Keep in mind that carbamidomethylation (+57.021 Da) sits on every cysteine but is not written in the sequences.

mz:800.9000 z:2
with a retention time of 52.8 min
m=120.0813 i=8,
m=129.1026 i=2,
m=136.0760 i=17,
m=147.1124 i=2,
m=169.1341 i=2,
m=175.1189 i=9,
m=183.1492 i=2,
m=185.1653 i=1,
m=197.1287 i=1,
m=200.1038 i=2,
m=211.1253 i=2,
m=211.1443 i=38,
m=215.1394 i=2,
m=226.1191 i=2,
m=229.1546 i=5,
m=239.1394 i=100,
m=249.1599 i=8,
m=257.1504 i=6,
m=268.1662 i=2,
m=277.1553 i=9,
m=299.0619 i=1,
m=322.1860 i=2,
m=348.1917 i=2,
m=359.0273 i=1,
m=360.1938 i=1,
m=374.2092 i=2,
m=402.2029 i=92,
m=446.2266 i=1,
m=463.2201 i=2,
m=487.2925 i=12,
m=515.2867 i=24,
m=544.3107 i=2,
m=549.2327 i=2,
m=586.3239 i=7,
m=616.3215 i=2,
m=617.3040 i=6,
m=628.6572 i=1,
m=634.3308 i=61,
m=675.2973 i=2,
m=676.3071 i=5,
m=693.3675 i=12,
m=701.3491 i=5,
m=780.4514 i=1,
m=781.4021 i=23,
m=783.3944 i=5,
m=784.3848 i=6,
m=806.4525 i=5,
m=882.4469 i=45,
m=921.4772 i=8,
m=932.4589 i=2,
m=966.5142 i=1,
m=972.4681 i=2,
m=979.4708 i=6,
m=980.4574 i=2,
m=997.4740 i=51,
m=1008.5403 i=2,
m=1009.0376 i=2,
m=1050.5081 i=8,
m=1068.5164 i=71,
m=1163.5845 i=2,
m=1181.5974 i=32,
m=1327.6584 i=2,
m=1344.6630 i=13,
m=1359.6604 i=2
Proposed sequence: (+42.01)-TLYLADTFPTNFR 90%
Theoretical neutral mass: 1599.7933 Da
Intensity explained: 82%
From protein: Plasma serine protease inhibitor (SERPINA5, P05154)
Neutral mass: 1599.785 Da
Residues whose order the peaks leave open: T1-L2, P9-N11
Peaks accounted for: F immonium (120.08), Y immonium (136.08), y_1 (175.12), a_2 (229.15), b_2-H2O (239.14), internal-LY-CO (249.16), b_2 (257.15), internal-LY (277.16), y_2 (322.19), internal-YLA (348.19), b_3-H2O (402.20), internal-YLAD (463.22), b_4-H2O (515.29), b_5-H2O (586.32), y_5-H2O (616.32), y_5-NH3 (617.30), y_5 (634.33), b_6-H2O (701.35), y_6 (781.40), y_7 (882.45), y_8-H2O (979.47), y_8-NH3 (980.46), y_8 (997.47), y_9-H2O (1050.51), y_9 (1068.52), y_10-H2O (1163.58), y_10 (1181.60), y_11 (1344.66)

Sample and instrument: The biological source of the sample is Homo sapiens. Proteins were digested with trypsin. Peptide fragmentation: HCD.